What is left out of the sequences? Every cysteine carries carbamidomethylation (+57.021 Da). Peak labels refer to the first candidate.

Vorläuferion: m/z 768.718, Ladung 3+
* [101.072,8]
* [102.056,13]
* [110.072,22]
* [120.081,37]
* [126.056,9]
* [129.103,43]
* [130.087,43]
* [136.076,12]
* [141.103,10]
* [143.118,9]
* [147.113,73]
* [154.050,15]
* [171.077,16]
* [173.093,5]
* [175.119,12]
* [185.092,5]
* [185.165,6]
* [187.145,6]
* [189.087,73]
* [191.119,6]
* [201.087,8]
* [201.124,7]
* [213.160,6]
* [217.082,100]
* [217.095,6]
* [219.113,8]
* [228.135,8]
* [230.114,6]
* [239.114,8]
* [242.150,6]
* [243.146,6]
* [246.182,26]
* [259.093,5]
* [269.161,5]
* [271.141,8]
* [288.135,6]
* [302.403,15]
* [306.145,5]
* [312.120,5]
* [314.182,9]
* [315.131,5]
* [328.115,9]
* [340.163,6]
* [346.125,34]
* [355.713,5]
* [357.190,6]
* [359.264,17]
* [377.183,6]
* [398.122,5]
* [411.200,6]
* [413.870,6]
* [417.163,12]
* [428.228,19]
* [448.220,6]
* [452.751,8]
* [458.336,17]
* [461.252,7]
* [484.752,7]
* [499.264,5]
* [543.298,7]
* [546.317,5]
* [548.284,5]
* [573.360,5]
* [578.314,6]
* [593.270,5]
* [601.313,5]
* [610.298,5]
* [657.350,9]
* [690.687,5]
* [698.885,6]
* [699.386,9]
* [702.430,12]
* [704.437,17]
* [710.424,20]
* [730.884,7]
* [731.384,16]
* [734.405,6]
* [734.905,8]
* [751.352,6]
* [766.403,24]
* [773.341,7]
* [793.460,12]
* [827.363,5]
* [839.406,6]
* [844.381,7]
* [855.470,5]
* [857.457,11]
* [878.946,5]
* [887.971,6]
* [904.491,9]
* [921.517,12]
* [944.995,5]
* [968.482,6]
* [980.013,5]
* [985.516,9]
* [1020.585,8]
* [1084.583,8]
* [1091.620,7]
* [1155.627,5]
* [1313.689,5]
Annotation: 147.113 (y1 +K), 246.182 (y2 +V), 359.264 (y3 +L), 458.336 (y4 +V), 573.360 (y5 +D), 710.424 (y6 +H), 355.713 (y6²⁺), 857.457 (y7 +M[Oxidation]), 985.516 (y8 +Q), 1084.583 (y9 +V), 1155.627 (y10 +A), 578.314 (y10²⁺), 1313.689 (y12 +SA), 657.350 (y12²⁺), 730.884 (y13²⁺ +F), 766.403 (y14²⁺ +A), 980.013 (y17²⁺ +ANK[GG]), 217.082 (b2 +SE), 346.125 (b3 +E), 417.163 (b4 +A), 773.341 (b6 +NK[GG]), 844.381 (b7 +A), 129.103 (y1-H2O), 130.087 (y1-NH3), 793.460 (y7-CH4SO), 921.517 (y8-CH4SO), 968.482 (y8-NH3), 484.752 (y8-NH3²⁺), 1020.585 (y9-CH4SO), 1091.620 (y10-CH4SO), 546.317 (y10-CH4SO²⁺), 698.885 (y13-CH4SO²⁺), 734.405 (y14-CH4SO²⁺), 328.115 (b3-H2O), 827.363 (b7-NH3), 189.087 (a2), 173.093 (EA-CO internal), 185.165 (VL-CO internal), 191.119 (AF-CO internal), 201.087 (EA internal), 213.160 (VL internal), 219.113 (AF internal), 228.135 (VQ internal), 230.114 (SAA internal), 242.150 (AAV internal), 259.093 (EE internal), 288.135 (AFS-H2O internal), 306.145 (AFS internal), 314.182 (K[GG]A internal), 315.131 (EAN internal), 357.190 (NK[GG] internal), 377.183 (AFSA internal), 428.228 (ANK[GG] internal), 461.252 (K[GG]AF internal), 499.264 (ANK[GG]A internal), 548.284 (K[GG]AFS internal), 101.072 (Q immonium), 102.056 (E immonium), 110.072 (H immonium), 120.081 (F immonium), 699.386 (y13-CH4SO²⁺ iso1), 734.905 (y14-CH4SO²⁺ iso1)
Interpretation: SEEANK[GG]AFSAAVQM[Oxidation]HDVLVK - confident
PTMs: a diglycine remnant of ubiquitin on K6 and oxidation on M14; Chemical formula: C98H158N28O34S; Calculated monoisotopic mass: 2303.1216 Da; Explained intensity: 75%; Bonds covered: 16 of 19; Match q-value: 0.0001; Protein: Transformation/transcription domain-associated protein (TRRAP, Q9Y4A5); Neutral mass: 2303.132 Da

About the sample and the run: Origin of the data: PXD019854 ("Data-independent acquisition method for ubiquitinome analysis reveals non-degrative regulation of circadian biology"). Sample from Homo sapiens. Sample details: strain: U2OS; material: cells; treatment: MG132 (proteasome inhibitor); dose: 10 µM; time: 4 h; medium: DMEM with 10% fetal bovine serum; extract: diGly (K-ε-GG) antibody enrichment; fraction: pool P2. For digestion, trypsin was used. Instrument: Q Exactive; fragmentation: HCD.